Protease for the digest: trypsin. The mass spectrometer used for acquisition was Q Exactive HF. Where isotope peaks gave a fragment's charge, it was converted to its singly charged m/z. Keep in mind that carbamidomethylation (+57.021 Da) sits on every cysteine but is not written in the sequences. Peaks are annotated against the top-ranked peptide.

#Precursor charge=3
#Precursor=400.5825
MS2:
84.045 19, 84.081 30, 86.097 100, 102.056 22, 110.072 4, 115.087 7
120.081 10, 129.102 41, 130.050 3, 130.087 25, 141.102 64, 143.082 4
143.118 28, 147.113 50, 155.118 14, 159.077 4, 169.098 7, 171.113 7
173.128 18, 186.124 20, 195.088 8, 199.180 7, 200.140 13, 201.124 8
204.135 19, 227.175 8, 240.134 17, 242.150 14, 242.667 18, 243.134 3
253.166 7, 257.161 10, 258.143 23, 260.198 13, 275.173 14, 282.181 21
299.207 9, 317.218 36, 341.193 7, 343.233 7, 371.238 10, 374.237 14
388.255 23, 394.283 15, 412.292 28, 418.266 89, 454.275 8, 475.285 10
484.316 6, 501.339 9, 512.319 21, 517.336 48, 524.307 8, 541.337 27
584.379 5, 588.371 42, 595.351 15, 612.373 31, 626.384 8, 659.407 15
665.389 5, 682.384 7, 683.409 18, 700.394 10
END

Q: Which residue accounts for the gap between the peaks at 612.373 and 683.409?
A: The interval measures 71.036 and matches alanine (A), residue mass 71.037.

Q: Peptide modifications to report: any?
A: Modifications to report: none.

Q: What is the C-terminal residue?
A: Residue: lysine (K).

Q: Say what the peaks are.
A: 147.113 [y1 +K]; 260.198 [y2 +I]; 317.218 [y3 +G]; 517.336 [y5 +SL]; 588.371 [y6 +A]; 659.407 [y7 +A]; 541.337 [b5]; 612.373 [b6 +A]; 683.409 [b7 +A]; 129.102 [y1-H2O]; 130.087 [y1-NH3]; 299.207 [y3-H2O]; 412.292 [y4-H2O]; 524.307 [b5-NH3]; 595.351 [b6-NH3]; 201.124 [a2]; 584.379 [a6]; 240.134 [internal SLG-H2O]; 258.143 [internal SLG]; 84.081 [Imm-K-NH3]; 86.097 [Imm-L/I]

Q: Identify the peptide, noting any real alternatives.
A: DLLAKAASLGIK
Certainty: almost certain

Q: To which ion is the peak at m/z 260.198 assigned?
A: m/z 260.198 corresponds to y2, i.e. the last 2 residues (IK), charge 1+.

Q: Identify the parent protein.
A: RING-type domain-containing protein (VDGE_00306, A0A444RX58), residues 52 to 63; the same sequence is also encoded elsewhere (other genes: 1).

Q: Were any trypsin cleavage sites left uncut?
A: Uncut after K5; total 1.

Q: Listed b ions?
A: b5, b6 and b7.